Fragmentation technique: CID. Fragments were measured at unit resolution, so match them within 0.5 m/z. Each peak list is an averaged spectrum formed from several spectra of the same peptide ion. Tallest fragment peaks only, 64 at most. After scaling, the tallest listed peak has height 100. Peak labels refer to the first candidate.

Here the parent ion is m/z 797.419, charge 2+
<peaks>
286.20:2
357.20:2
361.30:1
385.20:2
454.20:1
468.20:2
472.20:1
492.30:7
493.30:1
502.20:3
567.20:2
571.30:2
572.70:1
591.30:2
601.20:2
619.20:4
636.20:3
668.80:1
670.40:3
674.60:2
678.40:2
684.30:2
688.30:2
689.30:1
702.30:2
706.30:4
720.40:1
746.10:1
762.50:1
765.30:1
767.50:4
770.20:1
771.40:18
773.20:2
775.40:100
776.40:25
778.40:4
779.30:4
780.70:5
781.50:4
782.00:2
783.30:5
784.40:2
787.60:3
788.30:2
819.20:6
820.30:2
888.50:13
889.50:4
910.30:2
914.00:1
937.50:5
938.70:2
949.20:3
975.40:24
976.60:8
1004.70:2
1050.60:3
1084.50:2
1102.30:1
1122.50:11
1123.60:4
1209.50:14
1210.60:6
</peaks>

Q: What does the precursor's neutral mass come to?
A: 1592.823 Da, found by subtracting 1.00728 from the m/z and multiplying the difference by 2.

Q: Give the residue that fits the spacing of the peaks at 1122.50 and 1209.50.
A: The peaks are 87.00 apart, matching serine (S) with residue mass 87.03.

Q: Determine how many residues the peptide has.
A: Length: 15 residues.

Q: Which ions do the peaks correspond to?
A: 492.30: y4; 775.40: y7 +PSV; 888.50: y8 +I; 975.40: y9 +S; 1122.50: y10 +F; 1209.50: y11 +S; 286.20: b3 +IGD; 619.20: b6 +VSF; 706.30: b7 +S; 819.20: b8 +I; 601.20: b6-H2O; 688.30: b7-H2O; 493.30: y4 isotope; 689.30: b7-H2O isotope; 776.40: y7 isotope; 820.30: b8 isotope; 889.50: y8 isotope; 976.60: y9 isotope; 1123.60: y10 isotope; 1210.60: y11 isotope

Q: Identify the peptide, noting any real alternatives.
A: IGDVSFSIPSVMVSR (confidence 99%)

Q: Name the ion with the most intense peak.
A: At m/z 775.40 the ion is y7, which denotes the last 7 residues (PSVMVSR), charge 1+.

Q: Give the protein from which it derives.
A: Liver carboxylesterase 1F (Ces1f, Q64573), residues 419 to 433.

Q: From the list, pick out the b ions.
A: b3, b6, b7 and b8.

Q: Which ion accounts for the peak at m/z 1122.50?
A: m/z: 1122.50 | Ion: y10 | Description: the last 10 residues (FSIPSVMVSR), charge 1+